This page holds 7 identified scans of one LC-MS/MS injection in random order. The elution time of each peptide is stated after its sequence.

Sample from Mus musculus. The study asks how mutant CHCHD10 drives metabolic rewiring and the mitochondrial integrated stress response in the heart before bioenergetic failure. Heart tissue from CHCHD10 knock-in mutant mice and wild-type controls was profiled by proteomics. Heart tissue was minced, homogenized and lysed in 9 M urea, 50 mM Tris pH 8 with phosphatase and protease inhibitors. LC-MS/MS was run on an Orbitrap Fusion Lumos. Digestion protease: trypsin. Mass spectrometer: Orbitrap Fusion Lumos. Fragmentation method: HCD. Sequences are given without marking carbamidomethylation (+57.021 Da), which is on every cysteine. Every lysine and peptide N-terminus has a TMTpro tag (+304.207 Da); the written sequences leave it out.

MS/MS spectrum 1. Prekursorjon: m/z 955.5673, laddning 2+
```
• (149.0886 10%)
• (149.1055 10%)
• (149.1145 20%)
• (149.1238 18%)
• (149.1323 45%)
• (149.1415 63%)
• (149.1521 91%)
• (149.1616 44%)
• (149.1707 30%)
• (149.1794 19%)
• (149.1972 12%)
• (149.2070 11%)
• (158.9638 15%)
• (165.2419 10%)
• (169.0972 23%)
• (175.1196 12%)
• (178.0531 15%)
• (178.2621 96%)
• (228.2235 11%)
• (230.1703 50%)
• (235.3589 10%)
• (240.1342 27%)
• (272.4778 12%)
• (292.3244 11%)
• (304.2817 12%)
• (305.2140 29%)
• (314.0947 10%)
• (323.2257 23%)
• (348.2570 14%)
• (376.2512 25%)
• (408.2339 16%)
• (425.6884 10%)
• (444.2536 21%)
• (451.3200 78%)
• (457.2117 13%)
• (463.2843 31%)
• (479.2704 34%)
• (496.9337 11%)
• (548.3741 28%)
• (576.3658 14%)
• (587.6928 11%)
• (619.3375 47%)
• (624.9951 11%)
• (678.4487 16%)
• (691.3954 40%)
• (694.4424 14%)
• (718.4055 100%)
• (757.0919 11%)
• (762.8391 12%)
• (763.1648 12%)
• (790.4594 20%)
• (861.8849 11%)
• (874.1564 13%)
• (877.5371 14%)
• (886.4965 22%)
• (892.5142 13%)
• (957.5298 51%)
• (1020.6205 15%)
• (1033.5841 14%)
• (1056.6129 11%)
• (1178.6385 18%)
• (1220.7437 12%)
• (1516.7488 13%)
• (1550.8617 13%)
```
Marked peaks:
| m/z | ion |
|---|---|
| 451.32 | y1 |
| 678.45 | y3 |
| 877.54 | y5 |
| 376.25 | b1 |
| 463.28 | b2 |
| 576.37 | b3 |
| 691.40 | b4 |
| 790.46 | b5 |
| 1033.58 | b8 |
| 348.26 | a1 |
| 548.37 | a3 |
| 305.21 | tag ion |
Top hit: ASIDVTAAAQNIK [99%]
Elution time: 59.3 minutes

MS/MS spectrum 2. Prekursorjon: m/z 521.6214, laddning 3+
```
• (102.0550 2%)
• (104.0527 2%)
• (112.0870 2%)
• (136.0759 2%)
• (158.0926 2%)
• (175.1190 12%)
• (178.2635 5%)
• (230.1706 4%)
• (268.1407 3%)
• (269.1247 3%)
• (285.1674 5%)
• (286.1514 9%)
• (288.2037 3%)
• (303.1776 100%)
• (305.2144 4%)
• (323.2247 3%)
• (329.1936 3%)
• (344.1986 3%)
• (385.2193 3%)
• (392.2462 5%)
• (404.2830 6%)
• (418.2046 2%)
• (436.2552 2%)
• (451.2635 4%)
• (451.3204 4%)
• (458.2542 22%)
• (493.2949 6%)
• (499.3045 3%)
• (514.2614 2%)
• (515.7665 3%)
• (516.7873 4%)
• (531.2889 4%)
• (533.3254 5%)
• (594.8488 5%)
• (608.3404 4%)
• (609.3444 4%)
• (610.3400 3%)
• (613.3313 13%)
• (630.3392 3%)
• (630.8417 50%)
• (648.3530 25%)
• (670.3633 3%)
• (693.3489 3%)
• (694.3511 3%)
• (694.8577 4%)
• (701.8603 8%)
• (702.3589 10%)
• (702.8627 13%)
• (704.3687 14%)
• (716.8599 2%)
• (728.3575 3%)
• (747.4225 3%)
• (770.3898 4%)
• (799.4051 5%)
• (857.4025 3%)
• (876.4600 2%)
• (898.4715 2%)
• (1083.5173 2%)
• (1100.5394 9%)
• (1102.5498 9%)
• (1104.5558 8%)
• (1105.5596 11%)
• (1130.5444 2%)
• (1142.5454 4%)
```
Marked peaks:
| m/z | ion |
|---|---|
| 175.12 | y1 |
| 303.18 | y2 |
| 418.20 | y3 |
| 531.29 | y4 |
| 344.20 | y5++ |
| 458.25 | y7++ |
| 515.77 | y8++ |
| 404.28 | b1 |
| 533.33 | b2 |
| 648.35 | b3 |
| 747.42 | b4 |
| 876.46 | b5 |
| 516.79 | b6++ |
| 630.84 | b8++ |
| 158.09 | y1-NH3 |
| 285.17 | y2-H2O |
| 286.15 | y2-NH3 |
| 514.26 | y4-NH3 |
| 670.36 | y5-NH3 |
| 799.41 | y6-NH3 |
| 898.47 | y7-NH3 |
| 1142.55 | y9-NH3 |
| 630.34 | b3-H2O |
| 385.22 | internal VER |
| 102.06 | immonium E |
| 112.09 | immonium R-NH3 |
| 305.21 | tag ion |
Top hit: VEDVERLDQR [99%]
Elution time: 35.6 minutes

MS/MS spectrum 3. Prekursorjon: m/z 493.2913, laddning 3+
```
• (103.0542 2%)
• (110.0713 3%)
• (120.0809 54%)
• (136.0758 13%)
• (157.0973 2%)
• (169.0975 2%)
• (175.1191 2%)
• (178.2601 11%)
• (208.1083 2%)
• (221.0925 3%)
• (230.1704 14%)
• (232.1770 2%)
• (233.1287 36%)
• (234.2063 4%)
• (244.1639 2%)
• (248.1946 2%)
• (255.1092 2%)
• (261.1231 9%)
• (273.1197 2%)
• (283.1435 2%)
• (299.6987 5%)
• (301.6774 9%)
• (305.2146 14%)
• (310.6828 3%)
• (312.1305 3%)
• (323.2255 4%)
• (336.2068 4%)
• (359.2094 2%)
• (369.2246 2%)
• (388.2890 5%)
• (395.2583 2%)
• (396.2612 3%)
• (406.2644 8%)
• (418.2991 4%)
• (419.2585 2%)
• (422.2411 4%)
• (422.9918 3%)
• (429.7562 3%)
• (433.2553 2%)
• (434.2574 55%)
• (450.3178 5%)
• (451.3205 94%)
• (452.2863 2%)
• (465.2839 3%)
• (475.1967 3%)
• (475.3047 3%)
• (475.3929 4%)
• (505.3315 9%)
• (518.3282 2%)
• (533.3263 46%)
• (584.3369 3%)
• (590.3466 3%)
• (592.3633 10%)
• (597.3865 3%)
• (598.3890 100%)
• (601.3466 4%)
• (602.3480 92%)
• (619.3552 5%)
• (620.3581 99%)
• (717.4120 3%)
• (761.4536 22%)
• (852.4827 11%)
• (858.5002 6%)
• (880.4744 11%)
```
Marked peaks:
| m/z | ion |
|---|---|
| 451.32 | y1 |
| 598.39 | y2 |
| 299.70 | y2++ |
| 761.45 | y3 |
| 858.50 | y4 |
| 429.76 | y4++ |
| 434.26 | b1 |
| 533.33 | b2 |
| 620.36 | b3 |
| 717.41 | b4 |
| 880.47 | b5 |
| 602.35 | b3-H2O |
| 406.26 | a1 |
| 505.33 | a2 |
| 592.36 | a3 |
| 852.48 | a5 |
| 233.13 | internal PY-CO |
| 261.12 | internal PY |
| 120.08 | immonium F |
| 136.08 | immonium Y |
| 305.21 | tag ion |
Top hit: EVSPYFK [99%]
Elution time: 53.8 minutes

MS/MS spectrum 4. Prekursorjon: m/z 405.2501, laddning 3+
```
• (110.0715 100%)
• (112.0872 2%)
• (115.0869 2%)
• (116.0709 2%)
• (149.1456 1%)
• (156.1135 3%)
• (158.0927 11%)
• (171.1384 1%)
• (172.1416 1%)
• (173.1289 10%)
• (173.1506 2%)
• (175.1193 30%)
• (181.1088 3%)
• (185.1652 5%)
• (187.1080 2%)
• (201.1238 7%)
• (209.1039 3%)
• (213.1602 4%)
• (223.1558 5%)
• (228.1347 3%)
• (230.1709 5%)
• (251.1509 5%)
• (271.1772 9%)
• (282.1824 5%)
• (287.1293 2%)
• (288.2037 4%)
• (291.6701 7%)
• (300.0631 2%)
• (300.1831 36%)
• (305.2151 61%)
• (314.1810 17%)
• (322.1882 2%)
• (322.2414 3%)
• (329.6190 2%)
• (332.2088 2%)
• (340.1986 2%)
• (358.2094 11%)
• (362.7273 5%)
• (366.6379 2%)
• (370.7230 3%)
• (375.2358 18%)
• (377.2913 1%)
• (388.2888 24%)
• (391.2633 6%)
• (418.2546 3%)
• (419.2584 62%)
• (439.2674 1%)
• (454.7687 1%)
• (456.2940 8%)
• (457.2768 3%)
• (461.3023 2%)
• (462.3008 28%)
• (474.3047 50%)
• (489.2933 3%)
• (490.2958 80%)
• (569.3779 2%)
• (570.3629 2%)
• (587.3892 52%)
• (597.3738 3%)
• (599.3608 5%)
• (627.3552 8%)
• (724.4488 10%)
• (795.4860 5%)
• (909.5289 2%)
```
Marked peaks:
| m/z | ion |
|---|---|
| 175.12 | y1 |
| 288.20 | y2 |
| 375.24 | y3 |
| 474.30 | y4 |
| 587.39 | y5 |
| 724.45 | y6 |
| 362.73 | y6++ |
| 795.49 | y7 |
| 419.26 | b1 |
| 490.30 | b2 |
| 627.36 | b3 |
| 314.18 | b3++ |
| 370.72 | b4++ |
| 158.09 | y1-NH3 |
| 271.18 | y2-NH3 |
| 358.21 | y3-NH3 |
| 456.29 | y4-H2O |
| 457.28 | y4-NH3 |
| 569.38 | y5-H2O |
| 570.36 | y5-NH3 |
| 454.77 | b6-H2O++ |
| 391.26 | a1 |
| 462.30 | a2 |
| 599.36 | a3 |
| 173.13 | internal SL-CO |
| 181.11 | internal AH-CO |
| 185.17 | internal LV-CO |
| 187.11 | internal VS |
| 201.12 | internal SL |
| 209.10 | internal AH |
| 213.16 | internal LV |
| 223.16 | internal HL-CO |
| 251.15 | internal HL |
| 322.19 | internal AHL |
| 110.07 | immonium H |
| 112.09 | immonium R-NH3 |
| 305.22 | tag ion |
Top hit: NAHLVSLR [99%]
Elution time: 27.3 minutes

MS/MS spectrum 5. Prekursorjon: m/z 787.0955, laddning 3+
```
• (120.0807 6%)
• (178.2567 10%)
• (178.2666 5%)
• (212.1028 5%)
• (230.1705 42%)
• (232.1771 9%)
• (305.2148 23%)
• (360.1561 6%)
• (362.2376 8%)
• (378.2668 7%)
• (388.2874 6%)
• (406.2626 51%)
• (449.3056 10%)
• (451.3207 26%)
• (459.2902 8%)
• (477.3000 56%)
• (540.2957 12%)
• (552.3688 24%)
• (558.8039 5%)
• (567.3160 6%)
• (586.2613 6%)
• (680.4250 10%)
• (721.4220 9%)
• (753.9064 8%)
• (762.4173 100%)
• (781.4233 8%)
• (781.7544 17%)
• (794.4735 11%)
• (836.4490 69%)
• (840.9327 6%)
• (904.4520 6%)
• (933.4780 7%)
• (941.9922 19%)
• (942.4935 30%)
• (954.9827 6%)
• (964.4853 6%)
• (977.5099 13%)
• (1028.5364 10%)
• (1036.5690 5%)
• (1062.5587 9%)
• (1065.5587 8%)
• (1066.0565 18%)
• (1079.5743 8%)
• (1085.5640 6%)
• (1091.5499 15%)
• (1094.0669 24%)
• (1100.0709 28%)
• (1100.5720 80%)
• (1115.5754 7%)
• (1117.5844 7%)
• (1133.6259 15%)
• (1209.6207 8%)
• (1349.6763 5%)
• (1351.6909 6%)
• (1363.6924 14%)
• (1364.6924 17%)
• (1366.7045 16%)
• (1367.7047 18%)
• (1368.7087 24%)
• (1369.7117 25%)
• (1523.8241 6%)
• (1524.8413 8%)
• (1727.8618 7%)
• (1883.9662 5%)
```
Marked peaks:
| m/z | ion |
|---|---|
| 451.32 | y1 |
| 552.37 | y2 |
| 680.43 | y3 |
| 794.47 | y4 |
| 1036.57 | y6 |
| 1133.63 | y7 |
| 567.32 | y7++ |
| 1523.82 | y10 |
| 762.42 | y10++ |
| 941.99 | y13++ |
| 977.51 | y14++ |
| 406.26 | b1 |
| 477.30 | b2 |
| 721.42 | b4 |
| 836.45 | b5 |
| 1079.57 | b7 |
| 540.30 | b7++ |
| 904.45 | b13++ |
| 954.98 | b14++ |
| 558.80 | y7-NH3++ |
| 753.91 | y10-NH3++ |
| 933.48 | y13-NH3++ |
| 459.29 | b2-H2O |
| 1062.56 | b7-NH3 |
| 1209.62 | b8-NH3 |
| 378.27 | a1 |
| 449.31 | a2 |
| 781.42 | p-NH3+++ |
| 212.10 | internal PN |
| 360.16 | internal PFD |
| 120.08 | immonium F |
| 305.21 | tag ion |
| 781.75 | p-NH3+++ 13C |
| 942.49 | y13++ 13C |
Top hit: TAPFDSRFPNQNQTK [99%]
Elution time: 44.5 minutes

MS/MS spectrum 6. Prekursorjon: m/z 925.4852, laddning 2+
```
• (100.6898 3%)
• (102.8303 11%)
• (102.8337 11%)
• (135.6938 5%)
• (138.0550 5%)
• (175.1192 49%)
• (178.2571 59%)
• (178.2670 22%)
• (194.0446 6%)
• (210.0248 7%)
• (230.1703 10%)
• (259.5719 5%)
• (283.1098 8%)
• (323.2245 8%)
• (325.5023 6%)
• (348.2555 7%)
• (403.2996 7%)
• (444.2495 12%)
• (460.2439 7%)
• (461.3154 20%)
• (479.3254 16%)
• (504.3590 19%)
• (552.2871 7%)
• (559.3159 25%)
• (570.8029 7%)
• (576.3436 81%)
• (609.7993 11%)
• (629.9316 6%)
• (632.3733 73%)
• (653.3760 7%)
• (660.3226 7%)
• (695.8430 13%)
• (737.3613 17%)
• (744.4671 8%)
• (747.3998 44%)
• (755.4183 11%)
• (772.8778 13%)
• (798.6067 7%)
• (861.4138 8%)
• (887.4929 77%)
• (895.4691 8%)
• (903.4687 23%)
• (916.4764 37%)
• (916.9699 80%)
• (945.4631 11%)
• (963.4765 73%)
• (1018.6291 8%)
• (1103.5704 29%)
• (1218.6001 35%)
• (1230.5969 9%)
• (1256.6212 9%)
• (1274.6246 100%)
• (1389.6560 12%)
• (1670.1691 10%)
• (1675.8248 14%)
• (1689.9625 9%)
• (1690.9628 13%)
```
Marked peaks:
| m/z | ion |
|---|---|
| 175.12 | y1 |
| 632.37 | y6 |
| 747.40 | y7 |
| 963.48 | y9 |
| 1274.62 | y12 |
| 1389.66 | y13 |
| 461.32 | b1 |
| 576.34 | b2 |
| 887.49 | b5 |
| 1103.57 | b7 |
| 552.29 | b7++ |
| 1218.60 | b8 |
| 609.80 | b8++ |
| 660.32 | b9++ |
| 695.84 | b10++ |
| 945.46 | y9-H2O |
| 1256.62 | y12-H2O |
| 559.32 | b2-NH3 |
| 737.36 | b11-H2O++ |
| 772.88 | b12-H2O++ |
| 916.48 | p-H2O++ |
| 916.97 | p-NH3++ |
Top hit: RDPVDTDDTATALR [99%]
Elution time: 26.9 minutes

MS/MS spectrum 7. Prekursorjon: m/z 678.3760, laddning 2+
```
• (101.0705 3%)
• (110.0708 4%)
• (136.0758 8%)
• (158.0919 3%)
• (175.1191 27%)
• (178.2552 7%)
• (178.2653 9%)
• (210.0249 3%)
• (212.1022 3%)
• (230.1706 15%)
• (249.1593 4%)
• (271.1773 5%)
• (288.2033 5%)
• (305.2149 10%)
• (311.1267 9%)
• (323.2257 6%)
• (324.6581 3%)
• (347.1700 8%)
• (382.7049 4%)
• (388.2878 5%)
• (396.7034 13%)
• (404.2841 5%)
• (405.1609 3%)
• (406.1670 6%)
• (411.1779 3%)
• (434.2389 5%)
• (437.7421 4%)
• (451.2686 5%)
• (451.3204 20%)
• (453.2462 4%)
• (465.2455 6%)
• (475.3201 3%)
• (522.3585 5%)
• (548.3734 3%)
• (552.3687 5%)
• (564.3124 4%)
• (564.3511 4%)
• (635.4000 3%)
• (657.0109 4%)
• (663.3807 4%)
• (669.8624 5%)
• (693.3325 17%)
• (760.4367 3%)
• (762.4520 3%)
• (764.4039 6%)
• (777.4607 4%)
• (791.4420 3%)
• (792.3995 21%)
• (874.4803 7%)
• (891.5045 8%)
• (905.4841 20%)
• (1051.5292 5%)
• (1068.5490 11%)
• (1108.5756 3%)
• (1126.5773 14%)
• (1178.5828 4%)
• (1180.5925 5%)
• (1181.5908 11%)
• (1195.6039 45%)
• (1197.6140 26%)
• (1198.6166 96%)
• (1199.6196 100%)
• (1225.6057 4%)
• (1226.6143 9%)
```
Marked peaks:
| m/z | ion |
|---|---|
| 175.12 | y1 |
| 288.20 | y2 |
| 451.27 | y3 |
| 564.35 | y4 |
| 777.46 | y6 |
| 891.50 | y7 |
| 465.25 | b1 |
| 693.33 | b3 |
| 792.40 | b4 |
| 905.48 | b5 |
| 1068.55 | b6 |
| 158.09 | y1-NH3 |
| 271.18 | y2-NH3 |
| 434.24 | y3-NH3 |
| 760.44 | y6-NH3 |
| 874.48 | y7-NH3 |
| 437.74 | y7-NH3++ |
| 1051.53 | b6-NH3 |
| 764.40 | a4 |
| 669.86 | p-NH3++ |
| 136.08 | immonium Y |
| 305.21 | tag ion |
Top hit: CNNVLYIR [99%]
Elution time: 45.9 minutes